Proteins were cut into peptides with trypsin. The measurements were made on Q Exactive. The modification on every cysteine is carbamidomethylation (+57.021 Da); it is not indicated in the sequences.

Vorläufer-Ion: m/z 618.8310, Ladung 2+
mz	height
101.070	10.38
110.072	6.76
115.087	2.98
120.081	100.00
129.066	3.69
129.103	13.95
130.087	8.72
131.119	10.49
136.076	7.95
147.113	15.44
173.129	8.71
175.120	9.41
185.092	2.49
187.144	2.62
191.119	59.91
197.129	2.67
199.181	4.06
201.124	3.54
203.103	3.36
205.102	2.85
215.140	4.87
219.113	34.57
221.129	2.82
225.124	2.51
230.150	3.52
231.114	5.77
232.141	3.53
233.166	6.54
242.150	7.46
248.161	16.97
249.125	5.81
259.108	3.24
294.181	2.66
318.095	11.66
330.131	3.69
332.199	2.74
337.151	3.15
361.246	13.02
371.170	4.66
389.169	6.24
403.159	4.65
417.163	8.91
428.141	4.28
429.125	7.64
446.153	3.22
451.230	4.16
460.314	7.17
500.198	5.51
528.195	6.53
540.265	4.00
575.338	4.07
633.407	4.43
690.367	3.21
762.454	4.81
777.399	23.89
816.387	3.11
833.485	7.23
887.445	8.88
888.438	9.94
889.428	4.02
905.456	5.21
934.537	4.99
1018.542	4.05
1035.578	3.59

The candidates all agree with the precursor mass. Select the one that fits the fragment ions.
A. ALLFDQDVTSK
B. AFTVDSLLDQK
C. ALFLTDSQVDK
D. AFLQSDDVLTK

Answer: D, AFLQSDDVLTK.

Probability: 99%
Explained peaks: 101.070 imm. Q, 120.081 imm. F, 129.103 y1-H2O, 130.087 y1-NH3, 147.113 y1, 187.144 LT-CO internal, 191.119 a2, 197.129 LT-H2O internal, 215.140 LT internal, 219.113 b2, 230.150 y2-H2O, 242.150 LQ internal, 248.161 y2, 318.095 SDD internal, 330.131 DDV internal, 332.199 b3, 361.246 y3, 417.163 SDDV internal, 446.153 QSDD internal, 460.314 y4, 575.338 y5, 690.367 y6, 777.399 y7, 887.445 y8-H2O, 888.438 y8-NH3, 905.456 y8, 1018.542 y9